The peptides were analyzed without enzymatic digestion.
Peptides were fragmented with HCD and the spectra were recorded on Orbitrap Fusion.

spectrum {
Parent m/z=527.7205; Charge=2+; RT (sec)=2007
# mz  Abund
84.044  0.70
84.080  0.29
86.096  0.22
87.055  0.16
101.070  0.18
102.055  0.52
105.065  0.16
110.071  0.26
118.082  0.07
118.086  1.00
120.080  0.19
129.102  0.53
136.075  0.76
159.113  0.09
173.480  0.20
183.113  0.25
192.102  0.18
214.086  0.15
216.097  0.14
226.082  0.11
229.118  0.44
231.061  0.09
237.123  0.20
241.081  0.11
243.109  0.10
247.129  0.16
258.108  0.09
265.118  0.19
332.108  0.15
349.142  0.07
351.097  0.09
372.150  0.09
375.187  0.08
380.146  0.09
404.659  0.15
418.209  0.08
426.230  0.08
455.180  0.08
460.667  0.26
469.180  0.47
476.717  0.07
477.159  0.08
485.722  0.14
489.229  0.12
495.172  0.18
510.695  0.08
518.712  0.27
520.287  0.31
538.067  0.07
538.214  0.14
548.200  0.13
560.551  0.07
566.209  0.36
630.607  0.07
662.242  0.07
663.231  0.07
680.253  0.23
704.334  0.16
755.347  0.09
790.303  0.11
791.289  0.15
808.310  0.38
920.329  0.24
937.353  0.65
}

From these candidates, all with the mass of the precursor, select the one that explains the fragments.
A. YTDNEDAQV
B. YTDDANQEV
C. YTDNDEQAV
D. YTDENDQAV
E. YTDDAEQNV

B: YTDDANQEV. b and y ions matched: 4 for A, 11 for B, 4 for C, 4 for D and 7 for E.

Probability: 98%
Explained peaks: y1 at 118.086, y2 at 247.129, y3 at 375.187, y4 at 489.229, b2 at 265.118, b3 at 380.146, b4 at 495.172, b5 at 566.209, b6 at 680.253, b7 at 808.310, b8 at 937.353, y2-H2O at 229.118, b4-H2O at 477.159, b5-H2O at 548.200, b6-H2O at 662.242, b6-NH3 at 663.231, b7-H2O at 790.303, b7-NH3 at 791.289, b8-NH3 at 920.329, a2 at 237.123, a5 at 538.214, prec-H2O^2+ at 518.712, internal DD at 231.061, internal NQ at 243.109, internal QE at 258.108, internal TDD at 332.108, internal NQE at 372.150, immonium E-H2O at 84.044, immonium N at 87.055, immonium Q at 101.070, immonium E at 102.055, immonium Y at 136.075